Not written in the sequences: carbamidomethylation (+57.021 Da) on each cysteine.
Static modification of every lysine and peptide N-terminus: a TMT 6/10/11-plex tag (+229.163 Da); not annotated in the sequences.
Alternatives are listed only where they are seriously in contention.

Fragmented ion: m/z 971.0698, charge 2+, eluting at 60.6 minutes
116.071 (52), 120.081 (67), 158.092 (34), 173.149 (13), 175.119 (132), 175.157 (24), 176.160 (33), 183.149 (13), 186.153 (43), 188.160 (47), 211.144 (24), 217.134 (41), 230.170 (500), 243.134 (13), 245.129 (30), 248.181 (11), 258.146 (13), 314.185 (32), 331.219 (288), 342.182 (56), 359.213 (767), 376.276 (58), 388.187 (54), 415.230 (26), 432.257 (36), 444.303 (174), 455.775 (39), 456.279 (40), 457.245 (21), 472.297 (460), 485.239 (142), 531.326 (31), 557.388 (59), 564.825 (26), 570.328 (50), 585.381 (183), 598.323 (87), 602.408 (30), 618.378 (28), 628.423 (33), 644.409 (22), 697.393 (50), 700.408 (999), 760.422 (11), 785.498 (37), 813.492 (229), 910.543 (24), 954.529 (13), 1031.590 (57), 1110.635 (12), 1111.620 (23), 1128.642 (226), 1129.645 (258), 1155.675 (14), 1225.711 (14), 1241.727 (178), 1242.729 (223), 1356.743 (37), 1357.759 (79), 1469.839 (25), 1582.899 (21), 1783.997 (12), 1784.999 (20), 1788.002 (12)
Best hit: ELIDLPPFE[Methyl]IVTGVR
ID confidence: 85%
Other candidates: anything else (confidence 15%)
Chemical formula: C88[13C]4H150N19[15N]O25; Calculated monoisotopic mass: 1940.1186 Da; Error: +3.3 ppm; Intensity explained: 89%; Organism: Mus musculus; Precursor neutral mass: 1940.125 Da; Stretches of unproven order: P7-E9, T12-V14
Assignments: F immonium at 120.081, y1-NH3 at 158.092, y1 at 175.119, int(LP-CO) at 183.149, int(LP) at 211.144, int(PF-CO) at 217.134, intact tag at 230.170, int(PF) at 245.129, int(VTG) at 258.146, y3-NH3 at 314.185, a1 at 331.219, int(PPF) at 342.182, b1 at 359.213, int(PFE[Methyl]) at 388.187, y4-NH3 at 415.230, y4 at 432.257, a2 at 444.303, b2 at 472.297, int(PPFE[Methyl]) at 485.239, y5 at 531.326, a3 at 557.388, y10++ at 564.825, b3 at 585.381, int(PPFE[Methyl]I) at 598.323, y6 at 644.409, int(PPFE[Methyl]IV) at 697.393, b4 at 700.408, a5 at 785.498, b5 at 813.492, b6 at 910.543, y9 at 1031.590, y10-H2O at 1110.635, y10-NH3 at 1111.620, y10 at 1128.642, y10 M+1 at 1129.645, y11 at 1241.727, y11 M+1 at 1242.729, y12 at 1356.743, y13 at 1469.839

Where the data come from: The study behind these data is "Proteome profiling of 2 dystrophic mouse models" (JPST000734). The origin of the sample is Mus musculus. Recorded for this sample: strain: C57BL/6 background; material: tibialis anterior muscle; health: mixed: healthy and Duchenne muscular dystrophy models; time: 80 weeks of age; multiplexed genotypes: wild type, mdx, mdx52 (3 mice each); fraction: IEF fraction 36. Proteins were cut into peptides with trypsin. MS instrument: Q Exactive | fragmentation: HCD.